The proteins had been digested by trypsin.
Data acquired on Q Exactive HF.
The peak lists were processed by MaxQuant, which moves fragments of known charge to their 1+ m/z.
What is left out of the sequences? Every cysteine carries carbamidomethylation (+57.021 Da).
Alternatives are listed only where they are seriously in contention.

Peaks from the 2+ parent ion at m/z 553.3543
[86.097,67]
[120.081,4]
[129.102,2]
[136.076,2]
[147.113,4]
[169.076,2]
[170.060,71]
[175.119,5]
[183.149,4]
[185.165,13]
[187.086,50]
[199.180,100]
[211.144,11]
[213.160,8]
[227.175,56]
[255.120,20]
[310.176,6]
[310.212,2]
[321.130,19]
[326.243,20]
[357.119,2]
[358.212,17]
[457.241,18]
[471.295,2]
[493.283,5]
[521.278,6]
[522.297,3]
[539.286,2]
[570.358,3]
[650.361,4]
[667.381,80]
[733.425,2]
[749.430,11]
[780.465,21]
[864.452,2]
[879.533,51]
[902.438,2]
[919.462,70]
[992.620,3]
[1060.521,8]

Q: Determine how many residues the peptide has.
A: The peptide is 9 residues long.

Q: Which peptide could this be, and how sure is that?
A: LIVIPIFYK, probability 98%

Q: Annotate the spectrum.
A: {"imm L/I": 86.097, "imm F": 120.081, "y1-18": 129.102, "imm Y": 136.076, "y1": 147.113, "int(IP-28)": 183.149, "int(IV-28)": 185.165, "a2": 199.180, "int(IP)": 211.144, "int(IV)": 213.160, "b2": 227.175, "y2": 310.176, "int(VIP)": 310.212, "b3": 326.243, "int(PIF)": 358.212, "y3": 457.241, "int(IPIF)": 471.295, "int(PIFY)": 521.278, "y5-17": 650.361, "y5": 667.381, "y6": 780.465, "y7": 879.533, "y8": 992.620}

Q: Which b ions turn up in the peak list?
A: b2 and b3.

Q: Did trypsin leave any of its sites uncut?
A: Zero.